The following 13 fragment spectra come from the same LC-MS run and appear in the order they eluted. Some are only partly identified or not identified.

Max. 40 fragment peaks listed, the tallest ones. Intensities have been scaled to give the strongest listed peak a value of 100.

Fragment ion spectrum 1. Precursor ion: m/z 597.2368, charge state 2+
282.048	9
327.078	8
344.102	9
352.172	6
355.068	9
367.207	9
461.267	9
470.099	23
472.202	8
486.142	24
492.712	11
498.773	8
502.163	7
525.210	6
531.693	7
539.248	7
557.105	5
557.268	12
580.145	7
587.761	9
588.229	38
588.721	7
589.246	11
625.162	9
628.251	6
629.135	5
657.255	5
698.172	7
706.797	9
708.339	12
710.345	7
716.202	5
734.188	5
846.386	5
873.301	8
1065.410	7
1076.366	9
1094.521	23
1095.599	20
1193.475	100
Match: QY[Phospho]NC[Carbamidomethyl]SGSLGK (good, 90%)
Labelled peaks: a2 at 344.10 | b2-NH3 at 355.07 | y5 at 461.27 | b3 at 486.14 | prec-H2O²⁺ at 588.23 | prec-NH3²⁺ at 588.72 | b4-NH3 at 629.14 | y7 at 708.34 | y9 at 1065.41

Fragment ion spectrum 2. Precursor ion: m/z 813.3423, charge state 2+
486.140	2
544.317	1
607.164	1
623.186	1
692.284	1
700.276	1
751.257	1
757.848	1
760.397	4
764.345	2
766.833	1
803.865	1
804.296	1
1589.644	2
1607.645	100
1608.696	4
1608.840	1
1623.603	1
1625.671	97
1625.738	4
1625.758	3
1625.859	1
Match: QNY[Phospho]HQDSEAAINR (good, 90%)
Labelled peaks: b3 at 486.14 | y5 at 544.32 | b4 at 623.19 | y11²⁺ at 692.28 | b5 at 751.26 | y7 at 760.40 | prec-H3PO4²⁺ at 764.35 | prec at 1625.67

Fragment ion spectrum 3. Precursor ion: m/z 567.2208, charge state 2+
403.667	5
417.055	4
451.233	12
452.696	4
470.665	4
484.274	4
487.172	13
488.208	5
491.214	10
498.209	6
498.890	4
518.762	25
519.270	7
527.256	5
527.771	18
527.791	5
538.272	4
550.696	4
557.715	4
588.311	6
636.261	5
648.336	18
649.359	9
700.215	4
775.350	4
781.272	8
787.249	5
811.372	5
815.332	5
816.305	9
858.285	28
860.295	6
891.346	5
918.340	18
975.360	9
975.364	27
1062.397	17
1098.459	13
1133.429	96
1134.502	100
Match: ASGHY[Phospho]FDEK (good, 90%)
Labelled peaks: y5 at 781.27 | b7 at 858.29 | y6 at 918.34 | y7 at 975.36 | y8 at 1062.40 | prec at 1133.43

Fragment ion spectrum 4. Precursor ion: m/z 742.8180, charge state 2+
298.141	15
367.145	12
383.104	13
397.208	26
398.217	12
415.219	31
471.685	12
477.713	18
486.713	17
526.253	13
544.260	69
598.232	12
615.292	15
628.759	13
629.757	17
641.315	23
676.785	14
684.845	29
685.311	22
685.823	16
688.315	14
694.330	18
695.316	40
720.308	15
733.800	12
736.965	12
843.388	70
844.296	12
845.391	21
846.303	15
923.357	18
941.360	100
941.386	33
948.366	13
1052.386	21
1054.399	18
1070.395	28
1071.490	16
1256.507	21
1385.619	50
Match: VESVEPSENEAS[Phospho]K (fair, 75%); else VESVEPS[Phospho]ENEASK (speculative, 15%)
Too few site-determining ions to place the modification firmly.
Labelled peaks for the leading candidate: b3-H2O at 298.14 | b4-H2O at 397.21 | b4 at 415.22 | y9-H3PO4²⁺ at 486.71 | b5-H2O at 526.25 | b5 at 544.26 | y11²⁺ at 628.76 | b6 at 641.32 | prec-H2O²⁺ at 733.80 | y8-H3PO4 at 843.39 | y7 at 844.30 | y8-H2O at 923.36 | y8 at 941.36 | y9-H2O at 1052.39 | y9 at 1070.40 | y10-H3PO4 at 1071.49 | y11 at 1256.51

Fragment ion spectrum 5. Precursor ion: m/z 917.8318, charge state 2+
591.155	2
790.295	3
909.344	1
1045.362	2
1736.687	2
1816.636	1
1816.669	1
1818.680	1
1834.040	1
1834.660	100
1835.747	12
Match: MSY[Phospho]EPNKDPY[Phospho]GSMR (speculative, 30%); else MSY[Phospho]EPNKDPYGS[Phospho]MR (speculative, 25%)
Too few site-determining ions to place the modification firmly.
Labelled peaks for the leading candidate: b4 at 591.16 | y6 at 790.30 | b8 at 1045.36 | prec at 1834.66

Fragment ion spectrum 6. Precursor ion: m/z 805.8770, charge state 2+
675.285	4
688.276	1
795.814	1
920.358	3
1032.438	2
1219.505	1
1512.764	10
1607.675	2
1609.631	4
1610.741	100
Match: VVDRDS[Phospho]EEAEIIR (tentative, 60%)
Labelled peaks: prec at 1610.74

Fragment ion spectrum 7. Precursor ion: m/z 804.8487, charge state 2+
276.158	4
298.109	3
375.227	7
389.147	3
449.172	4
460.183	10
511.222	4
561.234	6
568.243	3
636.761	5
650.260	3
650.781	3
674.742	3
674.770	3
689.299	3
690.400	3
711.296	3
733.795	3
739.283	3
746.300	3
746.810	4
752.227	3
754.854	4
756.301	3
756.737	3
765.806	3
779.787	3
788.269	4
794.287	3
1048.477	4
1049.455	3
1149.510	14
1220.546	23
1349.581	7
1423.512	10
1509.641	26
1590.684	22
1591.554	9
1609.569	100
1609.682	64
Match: VC[Carbamidomethyl]EATY[Phospho]DTTLVEK (firm, 99%)
Labelled peaks: y2 at 276.16 | y3 at 375.23 | b3 at 389.15 | b4 at 460.18 | b5 at 561.23 | y6 at 690.40 | y12-H2O²⁺ at 746.30 | y12-NH3²⁺ at 746.81 | y8 at 1048.48 | y9 at 1149.51 | y10 at 1220.55 | y11 at 1349.58 | y12 at 1509.64

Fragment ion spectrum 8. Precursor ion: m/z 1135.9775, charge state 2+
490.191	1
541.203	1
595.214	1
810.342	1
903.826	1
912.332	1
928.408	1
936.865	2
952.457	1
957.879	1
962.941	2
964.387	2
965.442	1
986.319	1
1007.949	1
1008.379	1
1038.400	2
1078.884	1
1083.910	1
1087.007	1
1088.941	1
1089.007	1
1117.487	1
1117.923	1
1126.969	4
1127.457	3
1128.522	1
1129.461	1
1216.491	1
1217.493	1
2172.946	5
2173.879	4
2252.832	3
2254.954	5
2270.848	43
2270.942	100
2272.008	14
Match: C[Carbamidomethyl]PQDQS[Phospho]PDRVGTEMEQVSK (speculative, 30%); else C[Carbamidomethyl]PQDQSPDRVGTEMEQVS[Phospho]K (speculative, 15%); else C[Carbamidomethyl]PQDQSPDRVGT[Phospho]EMEQVSK (speculative, 15%)
Too few site-determining ions to place the modification firmly.
Labelled peaks for the leading candidate: prec-H3PO4²⁺ at 1087.01 | prec-H2O²⁺ at 1126.97 | prec-NH3²⁺ at 1127.46 | prec at 2270.94

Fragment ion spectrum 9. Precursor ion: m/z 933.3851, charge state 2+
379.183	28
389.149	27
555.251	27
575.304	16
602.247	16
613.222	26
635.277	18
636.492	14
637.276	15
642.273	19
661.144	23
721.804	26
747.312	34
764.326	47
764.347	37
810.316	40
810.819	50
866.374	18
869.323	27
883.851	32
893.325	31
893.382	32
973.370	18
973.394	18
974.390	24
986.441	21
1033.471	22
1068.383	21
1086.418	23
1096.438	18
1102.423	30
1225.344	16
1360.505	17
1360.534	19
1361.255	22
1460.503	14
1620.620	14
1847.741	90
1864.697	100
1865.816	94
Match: VFC[Carbamidomethyl]VEEEDSESS[Phospho]LQK (fair, 75%); else VFC[Carbamidomethyl]VEEEDSES[Phospho]SLQK (speculative, 20%)
Too few site-determining ions to place the modification firmly.
Labelled peaks for the leading candidate: a3 at 379.18 | internal-C[Carbamidomethyl]VE at 389.15 | y4 at 555.25 | b5 at 635.28 | y5 at 642.27 | b6 at 764.33 | y13²⁺ at 810.32 | y13²⁺ 13C at 810.82 | y14²⁺ at 883.85 | b7 at 893.38 | y8 at 973.39 | y9 at 1102.42 | y11 at 1360.51 | b12-H2O at 1460.50

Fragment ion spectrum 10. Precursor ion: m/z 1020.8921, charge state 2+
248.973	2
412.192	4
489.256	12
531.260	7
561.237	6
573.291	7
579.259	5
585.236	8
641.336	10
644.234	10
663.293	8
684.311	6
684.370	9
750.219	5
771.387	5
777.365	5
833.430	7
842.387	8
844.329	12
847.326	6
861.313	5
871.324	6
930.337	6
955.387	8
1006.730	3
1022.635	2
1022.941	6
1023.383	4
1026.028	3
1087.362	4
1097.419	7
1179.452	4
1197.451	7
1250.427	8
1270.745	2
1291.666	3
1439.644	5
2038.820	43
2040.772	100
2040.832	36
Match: FTAVEDQYY[Phospho]C[Carbamidomethyl]VDC[Carbamidomethyl]YK (good, 85%); else FTAVEDQY[Phospho]YC[Carbamidomethyl]VDC[Carbamidomethyl]YK (speculative, 10%)
Too few site-determining ions to place the modification firmly.
Labelled peaks for the leading candidate: y4 at 585.24 | b6 at 663.29 | y5 at 684.31 | y6 at 844.33 | y12²⁺ at 861.31 | y7 at 1087.36 | b9-H2O at 1179.45 | b9 at 1197.45 | y8 at 1250.43 | prec at 2040.77

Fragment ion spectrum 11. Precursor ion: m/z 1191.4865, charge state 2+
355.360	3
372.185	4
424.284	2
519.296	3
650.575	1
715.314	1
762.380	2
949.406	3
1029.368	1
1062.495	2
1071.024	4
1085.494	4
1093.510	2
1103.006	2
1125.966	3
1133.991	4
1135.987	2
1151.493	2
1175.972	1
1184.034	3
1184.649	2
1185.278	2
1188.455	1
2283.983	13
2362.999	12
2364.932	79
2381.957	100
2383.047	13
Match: QDKPMDTS[Phospho]VLS[Phospho]EEGGEPFQK (speculative, 30%); else QDKPMDT[Phospho]SVLS[Phospho]EEGGEPFQK (speculative, 15%); else QDKPMDT[Phospho]S[Phospho]VLSEEGGEPFQK (speculative, 10%)
Too few site-determining ions to place the modification firmly.
Labelled peaks for the leading candidate: b3 at 372.19 | y4 at 519.30 | b6 at 715.31 | y7 at 762.38 | prec at 2381.96

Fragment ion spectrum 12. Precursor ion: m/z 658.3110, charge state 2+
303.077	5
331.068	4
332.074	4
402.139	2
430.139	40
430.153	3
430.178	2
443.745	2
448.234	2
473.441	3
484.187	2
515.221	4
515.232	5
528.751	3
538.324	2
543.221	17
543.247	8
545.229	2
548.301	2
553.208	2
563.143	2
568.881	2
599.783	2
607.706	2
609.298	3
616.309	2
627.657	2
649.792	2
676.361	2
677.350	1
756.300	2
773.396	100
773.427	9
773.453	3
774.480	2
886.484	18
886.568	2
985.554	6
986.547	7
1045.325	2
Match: SY[Phospho]VLPEVIC[Carbamidomethyl]R (good, 90%)
Labelled peaks: a2 at 303.08 | b2 at 331.07 | a3 at 402.14 | b3 at 430.14 | y7²⁺ at 443.75 | y3 at 448.23 | b4 at 543.22 | prec-NH3²⁺ at 649.79 | y6 at 773.40 | y7 at 886.48 | y8 at 985.55

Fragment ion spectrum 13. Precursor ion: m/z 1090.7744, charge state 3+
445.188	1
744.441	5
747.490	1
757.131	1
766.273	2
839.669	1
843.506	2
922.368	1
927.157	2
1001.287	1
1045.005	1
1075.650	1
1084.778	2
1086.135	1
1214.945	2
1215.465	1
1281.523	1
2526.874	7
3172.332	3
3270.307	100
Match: TDEVPAGGSRS[Phospho]EAEDEDDEDY[Phospho]VPYVPLR (speculative, 25%); else TDEVPAGGS[Phospho]RSEAEDEDDEDY[Phospho]VPYVPLR (speculative, 25%); else TDEVPAGGS[Phospho]RS[Phospho]EAEDEDDEDYVPYVPLR (speculative, 5%)
Too few site-determining ions to place the modification firmly.
Labelled peaks for the leading candidate: b4 at 445.19 | y6 at 744.44 | y7 at 843.51 | prec-H2O³⁺ at 1084.78 | b22-H3PO4²⁺ at 1214.95 | b22 at 2526.87 | prec at 3270.31

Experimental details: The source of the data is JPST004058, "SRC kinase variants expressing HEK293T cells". Origin (species): Homo sapiens. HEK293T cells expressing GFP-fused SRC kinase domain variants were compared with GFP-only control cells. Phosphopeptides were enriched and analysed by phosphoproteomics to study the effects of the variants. Conditions of this sample: strain: HEK293T; material: cell lysate; extract: TiO2 phosphopeptide enrichment. Peptides were produced with trypsin as the protease.